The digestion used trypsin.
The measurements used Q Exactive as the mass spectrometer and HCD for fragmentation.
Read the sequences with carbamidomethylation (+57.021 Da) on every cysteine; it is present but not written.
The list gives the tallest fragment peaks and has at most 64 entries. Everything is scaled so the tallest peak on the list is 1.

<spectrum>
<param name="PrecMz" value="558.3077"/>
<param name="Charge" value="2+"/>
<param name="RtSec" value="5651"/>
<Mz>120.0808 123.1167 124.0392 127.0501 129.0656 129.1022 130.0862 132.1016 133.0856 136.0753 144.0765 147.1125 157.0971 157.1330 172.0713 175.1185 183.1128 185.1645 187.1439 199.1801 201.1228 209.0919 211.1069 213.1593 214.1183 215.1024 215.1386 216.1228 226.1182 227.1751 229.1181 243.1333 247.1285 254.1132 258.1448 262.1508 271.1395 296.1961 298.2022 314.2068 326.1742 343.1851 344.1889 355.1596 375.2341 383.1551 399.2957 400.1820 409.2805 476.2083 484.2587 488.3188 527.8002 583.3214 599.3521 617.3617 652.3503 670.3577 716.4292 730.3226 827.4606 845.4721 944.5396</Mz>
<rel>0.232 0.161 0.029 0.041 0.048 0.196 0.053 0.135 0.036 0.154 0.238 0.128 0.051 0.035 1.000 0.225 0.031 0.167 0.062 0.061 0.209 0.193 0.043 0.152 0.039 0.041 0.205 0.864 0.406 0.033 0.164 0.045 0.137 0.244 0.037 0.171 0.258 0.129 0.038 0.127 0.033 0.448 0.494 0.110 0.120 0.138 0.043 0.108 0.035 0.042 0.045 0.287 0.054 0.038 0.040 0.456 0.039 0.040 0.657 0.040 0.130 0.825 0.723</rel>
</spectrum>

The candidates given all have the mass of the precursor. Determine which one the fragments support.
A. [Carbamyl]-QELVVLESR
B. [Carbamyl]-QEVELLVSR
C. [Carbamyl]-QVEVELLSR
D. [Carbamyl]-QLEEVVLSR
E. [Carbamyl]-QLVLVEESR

It is C, [Carbamyl]-QVEVELLSR. The b and y ions that match come to 4 for A, 6 for B, 11 for C, 5 for D and 4 for E.

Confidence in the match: 0.85
Assignments: [(144.0765, "a1"), (172.0713, "b1"), (175.1185, "y1"), (183.1128, "internal LS-H2O"), (199.1801, "internal LL-CO"), (201.1228, "internal LS"), (211.1069, "internal VE-H2O"), (215.1386, "internal EL-CO"), (227.1751, "internal LL"), (229.1181, "internal VE"), (243.1333, "internal EL"), (254.1132, "b2-NH3"), (262.1508, "y2"), (271.1395, "b2"), (296.1961, "internal LLS-H2O"), (314.2068, "internal LLS"), (375.2341, "y3"), (383.1551, "b3-NH3"), (400.1820, "b3"), (488.3188, "y4"), (599.3521, "y5-H2O"), (617.3617, "y5"), (716.4292, "y6"), (827.4606, "y7-H2O"), (845.4721, "y7"), (944.5396, "y8")]